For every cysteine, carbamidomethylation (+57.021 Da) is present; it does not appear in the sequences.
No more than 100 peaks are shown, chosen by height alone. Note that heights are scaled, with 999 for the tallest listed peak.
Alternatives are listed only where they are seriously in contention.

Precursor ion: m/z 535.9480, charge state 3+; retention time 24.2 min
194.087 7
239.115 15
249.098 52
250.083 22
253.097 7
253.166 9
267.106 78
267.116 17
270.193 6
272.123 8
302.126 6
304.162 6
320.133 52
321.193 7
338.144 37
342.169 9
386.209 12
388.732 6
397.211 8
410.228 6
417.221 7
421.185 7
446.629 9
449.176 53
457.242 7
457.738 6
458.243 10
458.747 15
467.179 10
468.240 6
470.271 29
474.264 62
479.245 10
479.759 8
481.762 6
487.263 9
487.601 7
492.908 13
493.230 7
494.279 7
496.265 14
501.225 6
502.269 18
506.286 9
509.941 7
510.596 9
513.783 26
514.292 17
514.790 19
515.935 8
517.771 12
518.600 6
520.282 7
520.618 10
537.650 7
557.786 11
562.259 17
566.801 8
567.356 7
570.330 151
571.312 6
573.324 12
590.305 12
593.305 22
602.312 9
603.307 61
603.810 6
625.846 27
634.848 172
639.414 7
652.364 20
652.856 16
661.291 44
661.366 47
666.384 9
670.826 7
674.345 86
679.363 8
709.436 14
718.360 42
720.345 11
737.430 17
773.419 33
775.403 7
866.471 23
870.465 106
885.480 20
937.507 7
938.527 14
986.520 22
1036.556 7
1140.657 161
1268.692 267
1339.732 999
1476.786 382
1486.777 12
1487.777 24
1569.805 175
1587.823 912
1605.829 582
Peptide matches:
- EHAELRPVAEAVER (secure)
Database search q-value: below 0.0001
Observed mass: 1604.822 Da
Marked peaks:
- a2, 239.12
- b2-18, 249.10
- b2, 267.11
- internal-LR, 270.19
- internal-AEA, 272.12
- y2, 304.16
- b3-18, 320.13
- b3, 338.14
- y3-17, 386.21
- b7^2, 417.22
- b4-18, 449.18
- y4-17, 457.24
- b8-17^2, 458.24
- b4, 467.18
- internal-PVAEA, 468.24
- internal-AELR, 470.27
- y4, 474.26
- b9^2, 502.27
- y9^2, 513.78
- b10-18^2, 557.79
- b5-18, 562.26
- y10^2, 570.33
- b11-18^2, 593.31
- b11^2, 602.31
- y5, 603.31
- y11-18^2, 625.85
- y11^2, 634.85
- y12-18^2, 661.37
- y6, 674.35
- b6-18, 718.36
- y7, 773.42
- y8, 870.47
- y11, 1268.69
- y12, 1339.73
- y13, 1476.79
- p, 1605.83

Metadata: The origin of the sample is Caulobacter vibrioides NA1000. Sample details: strain: NA1000; material: whole cells. Peptides were produced with trypsin as the protease. Instrument: timsTOF Pro.